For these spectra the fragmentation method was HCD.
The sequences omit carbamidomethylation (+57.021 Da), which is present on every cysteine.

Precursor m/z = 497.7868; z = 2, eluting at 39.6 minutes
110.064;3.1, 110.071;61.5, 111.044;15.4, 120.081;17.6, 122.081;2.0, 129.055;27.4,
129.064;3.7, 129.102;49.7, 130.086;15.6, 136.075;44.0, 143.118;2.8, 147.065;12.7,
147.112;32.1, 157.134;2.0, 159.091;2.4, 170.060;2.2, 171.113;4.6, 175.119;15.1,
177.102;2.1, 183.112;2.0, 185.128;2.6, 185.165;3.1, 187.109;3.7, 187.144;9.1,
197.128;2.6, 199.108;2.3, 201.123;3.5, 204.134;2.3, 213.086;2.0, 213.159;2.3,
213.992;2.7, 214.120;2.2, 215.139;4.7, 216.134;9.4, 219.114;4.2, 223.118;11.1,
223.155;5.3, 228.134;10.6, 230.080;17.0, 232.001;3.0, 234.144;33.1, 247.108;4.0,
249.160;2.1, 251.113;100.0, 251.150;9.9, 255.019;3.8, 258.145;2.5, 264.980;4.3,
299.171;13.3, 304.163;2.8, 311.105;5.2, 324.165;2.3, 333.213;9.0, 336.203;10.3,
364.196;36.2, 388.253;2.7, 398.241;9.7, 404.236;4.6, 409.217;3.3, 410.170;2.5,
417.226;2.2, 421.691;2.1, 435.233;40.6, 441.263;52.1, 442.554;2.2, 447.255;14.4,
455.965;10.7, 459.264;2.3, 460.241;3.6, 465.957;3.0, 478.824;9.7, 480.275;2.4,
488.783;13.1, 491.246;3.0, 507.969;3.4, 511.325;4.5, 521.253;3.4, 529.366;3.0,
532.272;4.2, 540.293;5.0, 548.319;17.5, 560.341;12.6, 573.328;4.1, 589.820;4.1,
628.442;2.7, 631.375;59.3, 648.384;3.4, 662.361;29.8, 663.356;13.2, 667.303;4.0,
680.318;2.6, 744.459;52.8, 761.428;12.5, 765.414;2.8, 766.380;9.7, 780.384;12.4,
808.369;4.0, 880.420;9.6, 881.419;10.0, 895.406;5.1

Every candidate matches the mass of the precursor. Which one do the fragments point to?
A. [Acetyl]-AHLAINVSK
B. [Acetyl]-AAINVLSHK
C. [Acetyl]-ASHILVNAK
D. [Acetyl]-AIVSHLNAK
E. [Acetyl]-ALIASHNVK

It is A, [Acetyl]-AHLAINVSK. b and y ions matched in the spectrum: 14 for A, 2 for B, 3 for C, 2 for D and 2 for E.

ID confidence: 0.99
Marked peaks:
- immonium H, 110.071
- y1-H2O, 129.102
- y1-NH3, 130.086
- y1, 147.112
- internal LA-CO, 157.134
- internal LA, 185.128
- internal VS, 187.109
- internal NV, 214.120
- y2-H2O, 216.134
- a2, 223.118
- internal HL-CO, 223.155
- internal IN, 228.134
- y2, 234.144
- b2, 251.113
- internal HL, 251.150
- internal AIN, 299.171
- y3, 333.213
- a3, 336.203
- b3, 364.196
- internal AINV, 398.241
- b4-H2O, 417.226
- b4, 435.233
- y8 2+, 441.263
- y4, 447.255
- precursor-H2O 2+, 488.783
- b5, 548.319
- y5, 560.341
- y6, 631.375
- b6, 662.361
- y7, 744.459
- b7, 761.428